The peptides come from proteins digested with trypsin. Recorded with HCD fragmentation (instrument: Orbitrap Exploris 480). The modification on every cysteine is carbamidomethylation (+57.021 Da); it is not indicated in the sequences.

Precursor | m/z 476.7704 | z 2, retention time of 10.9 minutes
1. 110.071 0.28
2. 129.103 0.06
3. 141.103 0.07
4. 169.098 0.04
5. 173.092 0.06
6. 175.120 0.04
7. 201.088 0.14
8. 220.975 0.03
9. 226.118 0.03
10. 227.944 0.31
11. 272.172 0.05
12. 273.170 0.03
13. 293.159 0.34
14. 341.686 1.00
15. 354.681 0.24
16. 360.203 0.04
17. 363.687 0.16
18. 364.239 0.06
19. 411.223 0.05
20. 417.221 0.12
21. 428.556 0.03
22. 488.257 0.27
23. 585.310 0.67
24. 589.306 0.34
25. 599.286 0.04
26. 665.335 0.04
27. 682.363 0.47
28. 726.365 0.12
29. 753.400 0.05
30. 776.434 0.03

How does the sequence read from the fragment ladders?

The precursor at m/z 476.7704 with charge 2+ has a neutral mass of 951.526 Da.

y ladder, read from the C-terminal end, beginning with water plus a proton (19.018):
y1 175.120: +156.102 = R
y3 360.203: +185.083 = a gap that could be A + N, or G + Q
y4 417.221: +57.018 = G
y5 488.257: +71.036 = A
y6 589.306: +101.049 = T
y7 726.365: +137.059 = H
From the last y ion up to MH+: 226.17 = perhaps L/I + L/I

That gives {226.17}HTAG{185.083}R; these steps do not settle the rest.

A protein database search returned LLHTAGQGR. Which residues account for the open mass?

226.17 Da is LL, whose residues add up to 226.168.
185.083 Da is QG, whose residues add up to 185.080.
The whole peptide comes to 951.525 Da, against 951.526 measured.

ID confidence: confident, 99%
Ion assignments: {"y6": 589.306, "Imm-H": 110.071, "y5": 488.257, "y7-H2O++": 354.681, "y7++": 363.687, "y4": 417.221, "y7": 726.365, "b3": 364.239, "y8-H2O++": 411.223, "y1": 175.120, "y3": 360.203}